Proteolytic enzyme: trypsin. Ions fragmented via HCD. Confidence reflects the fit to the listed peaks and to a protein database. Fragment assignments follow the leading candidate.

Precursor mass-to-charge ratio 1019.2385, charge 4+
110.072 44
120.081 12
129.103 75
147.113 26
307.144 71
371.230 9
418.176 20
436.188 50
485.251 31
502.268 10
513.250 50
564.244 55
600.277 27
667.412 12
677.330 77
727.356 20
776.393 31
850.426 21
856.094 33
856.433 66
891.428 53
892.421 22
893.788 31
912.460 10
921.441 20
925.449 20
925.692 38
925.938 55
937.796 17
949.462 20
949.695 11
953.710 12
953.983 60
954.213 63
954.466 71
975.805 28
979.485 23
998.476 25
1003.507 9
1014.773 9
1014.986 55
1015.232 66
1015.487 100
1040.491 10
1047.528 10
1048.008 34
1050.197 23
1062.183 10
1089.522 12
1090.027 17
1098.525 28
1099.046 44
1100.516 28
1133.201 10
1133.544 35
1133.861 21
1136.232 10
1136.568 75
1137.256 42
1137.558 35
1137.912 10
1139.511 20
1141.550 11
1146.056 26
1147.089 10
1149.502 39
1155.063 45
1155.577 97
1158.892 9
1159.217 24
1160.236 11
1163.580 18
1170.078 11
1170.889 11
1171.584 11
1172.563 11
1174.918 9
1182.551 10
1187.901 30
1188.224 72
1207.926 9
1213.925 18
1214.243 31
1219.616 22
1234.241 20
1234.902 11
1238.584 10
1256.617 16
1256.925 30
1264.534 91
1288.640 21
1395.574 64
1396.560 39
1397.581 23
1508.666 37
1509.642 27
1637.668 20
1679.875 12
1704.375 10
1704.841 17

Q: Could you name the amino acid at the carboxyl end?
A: K (lysine).

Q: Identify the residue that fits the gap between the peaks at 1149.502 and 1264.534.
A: Delta = 115.032; match: aspartate (D) (residue mass 115.027).

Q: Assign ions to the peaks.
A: 147.113 is y1 +K, 307.144 is y2 +C(+57.02), 436.188 is y3 +E, 564.244 is y4 +Q, 677.330 is y5 +L, 776.393 is y6 +V, 891.428 is y7 +D, 1149.502 is y9 +EE, 1264.534 is y10 +D, 1395.574 is y11 +M, 1508.666 is y12 +L, 1158.892 is y29³⁺, 1187.901 is y30³⁺ +S, 925.449 is y31⁴⁺ +H, 953.710 is y32⁴⁺ +L, 513.250 is b4, 600.277 is b5 +S, 1139.511 is b10, 998.476 is b17²⁺, 1048.008 is b18²⁺ +V, 1098.525 is b19²⁺ +T, 1155.063 is b20²⁺ +L, 856.094 is b22³⁺ +KE, 893.788 is b23³⁺ +L, 975.805 is b25³⁺ +MD, 1133.201 is b29³⁺, 1170.889 is b30³⁺ +L, 1256.617 is b32³⁺ +QE, 129.103 is y1-H2O, 418.176 is y3-H2O, 1089.522 is b19-H2O²⁺, 1090.027 is b19-NH3²⁺, 1146.056 is b20-H2O²⁺, 485.251 is a4, 1014.986 is precursor-NH3⁴⁺, 371.230 is internal LKE, 502.268 is internal KELM, 110.072 is imm. H, 120.081 is imm. F, 856.433 is b22³⁺ 13C, 925.692 is y31⁴⁺ 13C, 925.938 is y31⁴⁺ 13C2, 1015.232 is precursor-NH3⁴⁺ 13C, 1015.487 is precursor-NH3⁴⁺ 13C2, 1133.544 is b29³⁺ 13C, 1159.217 is y29³⁺ 13C

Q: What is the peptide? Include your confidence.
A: FDLHSSSHIDTLLEREDVTLKELMDEEDVLQEC(+57.02)K
Certainty: 99%
Competing matches: none